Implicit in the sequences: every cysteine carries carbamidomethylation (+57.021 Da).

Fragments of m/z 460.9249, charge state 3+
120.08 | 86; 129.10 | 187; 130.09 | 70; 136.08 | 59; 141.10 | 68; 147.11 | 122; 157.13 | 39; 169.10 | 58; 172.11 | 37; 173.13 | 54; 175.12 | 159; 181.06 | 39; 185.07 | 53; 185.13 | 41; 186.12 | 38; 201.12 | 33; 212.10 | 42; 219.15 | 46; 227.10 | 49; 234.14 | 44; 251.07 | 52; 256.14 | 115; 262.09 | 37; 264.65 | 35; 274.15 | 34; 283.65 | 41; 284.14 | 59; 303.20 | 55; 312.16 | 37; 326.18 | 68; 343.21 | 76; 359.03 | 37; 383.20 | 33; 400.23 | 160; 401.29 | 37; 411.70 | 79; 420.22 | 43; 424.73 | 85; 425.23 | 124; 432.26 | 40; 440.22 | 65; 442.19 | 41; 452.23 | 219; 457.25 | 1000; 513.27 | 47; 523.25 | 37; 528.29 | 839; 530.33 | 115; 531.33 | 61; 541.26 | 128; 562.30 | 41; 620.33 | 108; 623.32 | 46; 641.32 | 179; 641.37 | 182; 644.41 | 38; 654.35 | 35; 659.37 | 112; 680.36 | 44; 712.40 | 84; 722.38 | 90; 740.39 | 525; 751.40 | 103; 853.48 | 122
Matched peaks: y1 (175.12), y3 (343.21), y3(2+) (172.11), y4 (400.23), y5 (457.25), y6 (528.29), y6(2+) (264.65), y7 (641.37), b2 (169.10), b7 (641.32), b8 (740.39), b9 (853.48), y3-NH3 (326.18), y4-NH3 (383.20), y5-NH3 (440.22), b6-H2O(2+) (283.65), b6-NH3(2+) (284.14), b7-H2O (623.32), b7-H2O(2+) (312.16), b8-H2O (722.38), a2 (141.10), a8 (712.40), internal IA-CO (157.13), internal IA (185.13), internal GGP (212.10)
Candidates, best first:
* PAKEGTGVIAGGPAR [0.99]
Modifications: none; Share of listed intensity explained: 60%; Bond coverage: 8 of 14; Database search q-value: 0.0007; Cleavage: one end was not made by the enzyme; Residues whose order the peaks leave open: P1-A2, K3-G7, P13-A14

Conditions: Recorded for this sample: organism: human gut microbiota; material: fecal microbes (stool). The proteins had been digested by trypsin. Precursors were fragmented using HCD; instrument: Orbitrap Fusion.